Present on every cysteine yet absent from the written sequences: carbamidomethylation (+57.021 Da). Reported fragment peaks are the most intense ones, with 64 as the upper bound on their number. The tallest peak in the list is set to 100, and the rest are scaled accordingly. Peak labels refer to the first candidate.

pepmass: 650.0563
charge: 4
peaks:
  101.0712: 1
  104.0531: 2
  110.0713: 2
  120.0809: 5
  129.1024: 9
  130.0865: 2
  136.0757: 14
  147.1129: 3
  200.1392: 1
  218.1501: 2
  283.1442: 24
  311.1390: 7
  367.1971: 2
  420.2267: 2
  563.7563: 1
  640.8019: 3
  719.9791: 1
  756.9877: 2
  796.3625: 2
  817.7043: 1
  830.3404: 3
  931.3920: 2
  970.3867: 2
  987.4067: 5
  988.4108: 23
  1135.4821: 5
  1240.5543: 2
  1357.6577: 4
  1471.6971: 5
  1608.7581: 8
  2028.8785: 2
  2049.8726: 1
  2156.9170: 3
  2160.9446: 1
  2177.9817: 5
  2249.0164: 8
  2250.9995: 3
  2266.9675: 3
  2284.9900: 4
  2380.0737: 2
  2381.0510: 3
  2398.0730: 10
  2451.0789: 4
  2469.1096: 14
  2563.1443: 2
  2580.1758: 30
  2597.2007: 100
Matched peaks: y1 +K 147.1129, y2 +A 218.1501, y4 +AM 420.2267, y12 1357.6577, y13 +N 1471.6971, y14 +H 1608.7581, y18 2156.9170, y19 +Q 2284.9900, y20 +L 2398.0730, y21 +A 2469.1096, b2 +KA 200.1392, b9^2 563.7563, b10 +N 1240.5543, b18 2177.9817, b19 +A 2249.0164, b20 +M 2380.0737, b21 +A 2451.0789, b21^3 817.7043, y1-18 129.1024, y1-17 130.0865, y14-17^2 796.3625, y19-18 2266.9675, y20-17 2381.0510, b18-17 2160.9446, prec 2597.2007, imm(Q) 101.0712, imm(M) 104.0531, imm(H) 110.0713, imm(F) 120.0809
Best hit: KALQECMQHNFSVFREGDAMAK (very high)
Precursor mass error: -0.9 ppm | Share of listed intensity explained: 62% | Bond coverage: 11 of 21 | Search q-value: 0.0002 | Source protein: Succinate dehydrogenase flavoprotein subunit (sdhA, P0AC43) | Species: Escherichia coli | Precursor neutral mass: 2596.196 Da

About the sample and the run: The biological source of the sample is Escherichia coli. Conditions of this sample: strain: chi1488 (minicell-producing); material: minicells (cell poles); extract: anti-GFP pull-down of MS2-GFP-bound RNA, on-bead tryptic digest. The digesting enzyme was trypsin. MS instrument: Q Exactive Plus. Note that fragments of known charge are reported as if singly charged.